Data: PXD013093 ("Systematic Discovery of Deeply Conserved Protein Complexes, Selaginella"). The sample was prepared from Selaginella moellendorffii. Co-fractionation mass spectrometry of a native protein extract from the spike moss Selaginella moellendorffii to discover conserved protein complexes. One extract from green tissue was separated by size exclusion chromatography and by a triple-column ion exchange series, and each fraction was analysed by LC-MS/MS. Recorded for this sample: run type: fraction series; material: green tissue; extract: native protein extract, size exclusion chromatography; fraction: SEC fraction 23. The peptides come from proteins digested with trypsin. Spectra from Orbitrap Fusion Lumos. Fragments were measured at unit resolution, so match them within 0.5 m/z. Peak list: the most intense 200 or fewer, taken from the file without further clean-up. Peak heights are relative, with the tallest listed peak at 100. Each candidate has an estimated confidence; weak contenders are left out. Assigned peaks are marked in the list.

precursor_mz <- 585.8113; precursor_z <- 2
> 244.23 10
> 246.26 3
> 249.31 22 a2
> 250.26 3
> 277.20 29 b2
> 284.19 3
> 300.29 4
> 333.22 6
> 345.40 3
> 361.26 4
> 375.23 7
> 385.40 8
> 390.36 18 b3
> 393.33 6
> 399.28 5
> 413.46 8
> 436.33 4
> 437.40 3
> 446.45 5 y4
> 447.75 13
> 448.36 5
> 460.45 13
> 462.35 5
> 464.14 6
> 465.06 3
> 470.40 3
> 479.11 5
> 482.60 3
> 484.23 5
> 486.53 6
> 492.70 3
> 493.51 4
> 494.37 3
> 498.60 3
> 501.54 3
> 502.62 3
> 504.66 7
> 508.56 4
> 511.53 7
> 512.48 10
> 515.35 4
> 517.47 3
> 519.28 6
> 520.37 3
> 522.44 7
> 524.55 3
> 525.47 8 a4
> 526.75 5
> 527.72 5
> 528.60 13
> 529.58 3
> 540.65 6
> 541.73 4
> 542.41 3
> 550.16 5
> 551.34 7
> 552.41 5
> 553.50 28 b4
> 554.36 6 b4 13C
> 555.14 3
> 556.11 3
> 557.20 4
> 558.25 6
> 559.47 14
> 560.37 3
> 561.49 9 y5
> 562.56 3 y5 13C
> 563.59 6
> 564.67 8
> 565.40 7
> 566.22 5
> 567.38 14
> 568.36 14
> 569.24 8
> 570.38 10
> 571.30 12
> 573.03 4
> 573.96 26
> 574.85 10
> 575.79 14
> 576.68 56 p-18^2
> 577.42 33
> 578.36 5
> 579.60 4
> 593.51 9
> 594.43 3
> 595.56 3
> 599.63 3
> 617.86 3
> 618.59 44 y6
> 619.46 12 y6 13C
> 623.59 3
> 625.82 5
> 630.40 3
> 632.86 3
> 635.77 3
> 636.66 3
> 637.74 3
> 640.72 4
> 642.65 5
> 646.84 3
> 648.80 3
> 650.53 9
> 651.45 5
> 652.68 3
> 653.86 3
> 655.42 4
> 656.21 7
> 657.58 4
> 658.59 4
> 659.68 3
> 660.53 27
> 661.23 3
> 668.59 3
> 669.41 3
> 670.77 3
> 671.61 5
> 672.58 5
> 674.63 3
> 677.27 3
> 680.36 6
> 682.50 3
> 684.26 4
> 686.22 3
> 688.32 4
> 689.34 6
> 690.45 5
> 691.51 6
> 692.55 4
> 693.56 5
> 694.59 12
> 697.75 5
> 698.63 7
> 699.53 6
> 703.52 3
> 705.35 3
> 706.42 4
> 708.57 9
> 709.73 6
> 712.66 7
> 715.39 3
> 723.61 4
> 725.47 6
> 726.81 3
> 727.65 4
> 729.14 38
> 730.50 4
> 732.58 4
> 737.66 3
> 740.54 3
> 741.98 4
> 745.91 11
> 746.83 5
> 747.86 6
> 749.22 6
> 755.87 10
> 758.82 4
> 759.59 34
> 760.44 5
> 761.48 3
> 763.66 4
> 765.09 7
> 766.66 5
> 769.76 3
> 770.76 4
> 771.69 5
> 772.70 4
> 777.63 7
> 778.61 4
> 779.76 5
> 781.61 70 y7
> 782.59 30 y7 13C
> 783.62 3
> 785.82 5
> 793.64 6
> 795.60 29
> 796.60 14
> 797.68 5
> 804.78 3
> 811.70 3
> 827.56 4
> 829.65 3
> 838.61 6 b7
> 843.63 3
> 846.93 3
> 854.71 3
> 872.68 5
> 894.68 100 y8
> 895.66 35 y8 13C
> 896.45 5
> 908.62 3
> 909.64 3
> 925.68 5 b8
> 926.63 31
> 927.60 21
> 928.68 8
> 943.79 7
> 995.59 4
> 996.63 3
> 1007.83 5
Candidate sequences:
1. YLLYGDISAR | 0.99
Chemical formula: C54H83N13O16
Theoretical neutral mass: 1169.6081 Da
Mass error: -0.0 ppm
Matched intensity: 30%
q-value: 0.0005
Observed mass: 1169.608 Da
Order not fixed by the main ion series: Y1-L2, A9-R10